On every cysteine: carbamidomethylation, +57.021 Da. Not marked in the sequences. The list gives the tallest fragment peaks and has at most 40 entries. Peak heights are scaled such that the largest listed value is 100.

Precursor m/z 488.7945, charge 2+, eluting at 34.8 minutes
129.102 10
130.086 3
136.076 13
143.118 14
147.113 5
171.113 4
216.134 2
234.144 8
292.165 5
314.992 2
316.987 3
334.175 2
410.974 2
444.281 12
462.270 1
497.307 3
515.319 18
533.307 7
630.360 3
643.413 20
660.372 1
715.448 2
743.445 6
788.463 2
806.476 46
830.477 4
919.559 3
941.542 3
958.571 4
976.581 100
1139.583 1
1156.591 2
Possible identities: {"GLYKAPLSK": "99%"}
Modifications: none
Formula: C46H77N11O12
Calculated monoisotopic mass: 975.5753 Da
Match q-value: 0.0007
From protein: Ubiquitin-associated domain-containing protein 2 (UBAC2, Q8NBM4)
Location: 9-17
Organism: Homo sapiens
Observed mass: 975.574 Da
Stretches of unproven order: none
Peak identities: 129.10 -> y1-H2O; 130.09 -> y1-NH3; 136.08 -> imm Y; 143.12 -> a2; 147.11 -> y1; 171.11 -> b2; 216.13 -> y2-H2O; 234.14 -> y2; 292.17 -> int(YK); 334.18 -> b3; 444.28 -> y4; 462.27 -> b4; 497.31 -> y5-H2O; 515.32 -> y5; 533.31 -> b5; 630.36 -> b6; 643.41 -> y6; 715.45 -> a7; 743.45 -> b7; 788.46 -> y7-H2O; 806.48 -> y7; 830.48 -> b8; 919.56 -> y8; 976.58 -> precursor

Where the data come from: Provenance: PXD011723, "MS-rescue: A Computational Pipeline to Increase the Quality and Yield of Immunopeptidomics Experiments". Sample organism: Homo sapiens. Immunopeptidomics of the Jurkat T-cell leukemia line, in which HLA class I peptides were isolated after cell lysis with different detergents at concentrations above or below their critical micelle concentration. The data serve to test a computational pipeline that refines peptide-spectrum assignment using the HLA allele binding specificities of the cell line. Sample conditions: strain: Jurkat; material: cells; health: T-cell acute lymphoblastic leukemia; treatment: lysis with sodium deoxycholate; dose: 0.25% (w/v); extract: HLA class I immunoprecipitation (W6/32); fraction: pooled even fractions. The workflow contained no protease digestion step. The instrument used was Orbitrap Fusion Lumos.